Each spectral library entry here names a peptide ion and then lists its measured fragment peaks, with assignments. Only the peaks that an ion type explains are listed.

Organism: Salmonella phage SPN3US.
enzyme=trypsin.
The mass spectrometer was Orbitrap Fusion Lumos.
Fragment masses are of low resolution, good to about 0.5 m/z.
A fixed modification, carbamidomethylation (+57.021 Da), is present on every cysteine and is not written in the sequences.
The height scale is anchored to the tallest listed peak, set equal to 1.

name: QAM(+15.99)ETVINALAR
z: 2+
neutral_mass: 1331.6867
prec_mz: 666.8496
peaks:
- [175.13, 0.30, "y1"]
- [182.20, 0.10, "b2-H2O"]
- [183.14, 0.10, "b2-NH3"]
- [200.19, 0.15, "b2"]
- [228.24, 0.31, "y2-H2O"]
- [246.28, 0.12, "y2"]
- [330.18, 0.30, "b3-NH3"]
- [430.33, 0.10, "y4"]
- [459.23, 0.14, "b4-NH3"]
- [544.34, 0.29, "y5"]
- [657.36, 0.33, "y6"]
- [658.01, 1.00, "p-H2O²⁺"]
- [756.48, 0.30, "y7"]
- [857.57, 0.28, "y8"]
- [986.58, 0.27, "y9"]
- [1069.65, 0.14, "b10-H2O"]
Certainty: very strong, 99%